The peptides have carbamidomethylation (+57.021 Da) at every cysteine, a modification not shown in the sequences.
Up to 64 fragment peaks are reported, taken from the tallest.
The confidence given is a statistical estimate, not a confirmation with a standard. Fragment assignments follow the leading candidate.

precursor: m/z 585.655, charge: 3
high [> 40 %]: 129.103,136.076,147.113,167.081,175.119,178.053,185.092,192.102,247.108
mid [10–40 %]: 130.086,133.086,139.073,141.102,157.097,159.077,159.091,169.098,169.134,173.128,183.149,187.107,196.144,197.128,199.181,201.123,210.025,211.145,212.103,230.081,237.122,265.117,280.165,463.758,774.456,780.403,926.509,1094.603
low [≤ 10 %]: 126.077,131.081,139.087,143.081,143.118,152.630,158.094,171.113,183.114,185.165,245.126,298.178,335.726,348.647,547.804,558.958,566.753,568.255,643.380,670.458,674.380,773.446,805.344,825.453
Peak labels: 147.113 y1, 463.758 y8++, 1094.603 y10, 547.804 y10++, 265.117 b2, 926.509 b9, 129.103 y1-H2O, 130.086 y1-NH3, 247.108 b2-H2O, 237.122 a2, 280.165 int TVP-H2O, 298.178 int TVP, 568.255 int PGEHF, 136.076 imm(Y)
Likeliest peptide: YTVPSLPAPGEHFLVK 0.90
PTMs: none
Matched intensity: 40%

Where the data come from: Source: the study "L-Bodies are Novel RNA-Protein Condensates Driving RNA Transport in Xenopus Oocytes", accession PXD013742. The material is from Xenopus laevis. Sample conditions: material: oocyte lysate, cross-linked, size-exclusion void-volume fractions; time: stage II oocyte. Protein cleavage by trypsin. The instrument in this experiment was Q Exactive.